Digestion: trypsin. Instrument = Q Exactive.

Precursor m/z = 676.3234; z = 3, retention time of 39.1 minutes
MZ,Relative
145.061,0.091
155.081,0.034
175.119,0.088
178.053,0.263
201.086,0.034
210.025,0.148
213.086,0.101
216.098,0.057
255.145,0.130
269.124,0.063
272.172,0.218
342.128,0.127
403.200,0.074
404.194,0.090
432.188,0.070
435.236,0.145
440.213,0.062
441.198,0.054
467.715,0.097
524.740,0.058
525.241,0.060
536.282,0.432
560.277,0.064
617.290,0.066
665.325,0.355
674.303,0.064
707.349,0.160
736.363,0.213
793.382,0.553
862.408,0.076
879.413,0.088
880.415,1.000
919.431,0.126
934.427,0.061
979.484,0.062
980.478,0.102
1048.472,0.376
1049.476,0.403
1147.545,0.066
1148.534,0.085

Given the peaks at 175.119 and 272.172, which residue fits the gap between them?
Difference 97.053, in line with proline (P) (residue mass 97.053).

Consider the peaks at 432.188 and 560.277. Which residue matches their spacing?
Gap 128.089: lysine (K), residue mass 128.095.

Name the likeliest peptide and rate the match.
GGPGYKFPDEVSGAETYPR (0.99)

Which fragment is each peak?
{"SG internal": 145.061, "GP internal": 155.081, "y1": 175.119, "AE internal": 201.086, "PD internal": 213.086, "SGA internal": 216.098, "y2-NH3": 255.145, "b4": 269.124, "y2": 272.172, "PDE internal": 342.128, "a5": 404.194, "b5": 432.188, "y3": 435.236, "PDEV internal": 441.198, "b10++": 524.740, "b10++ isotope": 525.241, "y4": 536.282, "b6": 560.277, "y5": 665.325, "b7": 707.349, "y6": 736.363, "y7": 793.382, "y8-H2O": 862.408, "y8": 880.415, "b9": 919.431, "y9": 979.484, "b10": 1048.472, "b10 isotope": 1049.476, "b11": 1147.545}

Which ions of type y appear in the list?
y1, y2, y3, y4, y5, y6, y7, y8 and y9.

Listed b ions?
b4, b5, b6, b7, b9, b10 and b11.

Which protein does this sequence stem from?
Peptidyl-prolyl cis-trans isomerase (RAM_10325, A0A9R0NTZ7), residues 98 to 116.

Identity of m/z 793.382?
The ion y7 gives the peak at m/z 793.382; it corresponds to the last 7 residues (GAETYPR), charge 1+.